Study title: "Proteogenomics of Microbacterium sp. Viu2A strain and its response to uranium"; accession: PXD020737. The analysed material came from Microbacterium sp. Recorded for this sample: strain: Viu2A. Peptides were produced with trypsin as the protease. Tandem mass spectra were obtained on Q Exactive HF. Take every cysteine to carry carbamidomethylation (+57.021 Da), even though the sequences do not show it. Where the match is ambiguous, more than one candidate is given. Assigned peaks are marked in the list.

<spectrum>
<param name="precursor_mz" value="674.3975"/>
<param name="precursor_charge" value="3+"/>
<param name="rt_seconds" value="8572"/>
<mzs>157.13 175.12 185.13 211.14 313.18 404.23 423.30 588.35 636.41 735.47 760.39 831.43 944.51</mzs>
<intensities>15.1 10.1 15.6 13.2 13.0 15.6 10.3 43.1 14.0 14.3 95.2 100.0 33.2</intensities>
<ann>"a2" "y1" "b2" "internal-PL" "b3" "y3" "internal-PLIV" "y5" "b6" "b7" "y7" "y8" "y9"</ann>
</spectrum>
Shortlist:
1. IAQPLIVAASLIAGDALTQR (0.99)
Mods: none; Monoisotopic mass: 2020.1681 Da; Mass error: +1.3 ppm; Matched intensity: 100%; Bond coverage: 10 of 19; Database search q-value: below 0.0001; Measured neutral mass: 2020.171 Da; Order not shown by the fragments: I1-A2, P4-I6, A8-L11, G14-D15, A16-L17, T18-Q19